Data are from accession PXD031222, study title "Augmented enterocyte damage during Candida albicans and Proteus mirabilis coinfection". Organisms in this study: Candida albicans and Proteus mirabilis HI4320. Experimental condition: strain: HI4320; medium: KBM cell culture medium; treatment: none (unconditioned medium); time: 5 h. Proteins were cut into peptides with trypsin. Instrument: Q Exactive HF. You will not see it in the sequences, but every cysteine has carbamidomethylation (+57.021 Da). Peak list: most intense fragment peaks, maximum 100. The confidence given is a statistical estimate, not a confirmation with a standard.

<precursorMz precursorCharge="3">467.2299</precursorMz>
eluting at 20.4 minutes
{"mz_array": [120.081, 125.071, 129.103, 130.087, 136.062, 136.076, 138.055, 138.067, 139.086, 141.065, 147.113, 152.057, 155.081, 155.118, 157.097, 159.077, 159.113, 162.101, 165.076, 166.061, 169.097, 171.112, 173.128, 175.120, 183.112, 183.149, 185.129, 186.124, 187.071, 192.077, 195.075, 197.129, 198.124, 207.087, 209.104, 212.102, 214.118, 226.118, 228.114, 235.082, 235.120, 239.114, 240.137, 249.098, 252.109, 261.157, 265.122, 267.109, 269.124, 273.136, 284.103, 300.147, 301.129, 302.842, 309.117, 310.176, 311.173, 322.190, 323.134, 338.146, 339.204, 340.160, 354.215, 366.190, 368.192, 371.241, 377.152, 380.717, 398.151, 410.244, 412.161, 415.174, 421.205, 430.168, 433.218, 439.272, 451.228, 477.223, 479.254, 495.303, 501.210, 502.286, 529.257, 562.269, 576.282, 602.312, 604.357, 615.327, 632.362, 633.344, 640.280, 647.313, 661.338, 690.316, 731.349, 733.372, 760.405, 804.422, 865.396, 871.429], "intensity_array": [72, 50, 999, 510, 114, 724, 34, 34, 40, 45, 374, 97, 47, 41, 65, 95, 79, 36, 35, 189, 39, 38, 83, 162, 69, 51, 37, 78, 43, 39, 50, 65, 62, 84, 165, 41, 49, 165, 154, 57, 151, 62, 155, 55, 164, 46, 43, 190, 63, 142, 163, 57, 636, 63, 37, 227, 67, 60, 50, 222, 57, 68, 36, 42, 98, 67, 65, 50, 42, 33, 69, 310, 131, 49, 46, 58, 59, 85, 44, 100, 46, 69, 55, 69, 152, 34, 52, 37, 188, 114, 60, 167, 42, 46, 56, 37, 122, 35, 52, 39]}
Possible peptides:
1. YHNPQIAHEYK (0.99)
Elemental formula: C64H90N18O18
Monoisotopic mass: 1398.6680 Da
Error: -0.1 ppm
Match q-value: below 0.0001
Protein match: 5'-deoxynucleotidase (PMI1766, B4EZD4)
Position in protein: 82-92
Neutral mass: 1398.668 Da
Order not shown by the fragments: Y1-H2, P4-Q5, H8-E9
Peak identities:
y1 147.113
y2 310.176
y4 576.282
y5 647.313
y6 760.405
b2 301.129
b3 415.174
b5 640.280
y1-H2O 129.103
y1-NH3 130.087
y3-H2O 421.205
y7-NH3 871.429
b3-NH3 398.151
a2 273.136
int IAH 322.190
int AHE 338.146
int PQI 339.204
int NPQ 340.160
int IAHE 451.228
int HNPQ 477.223
int AHEY 501.210
imm(Y) 136.076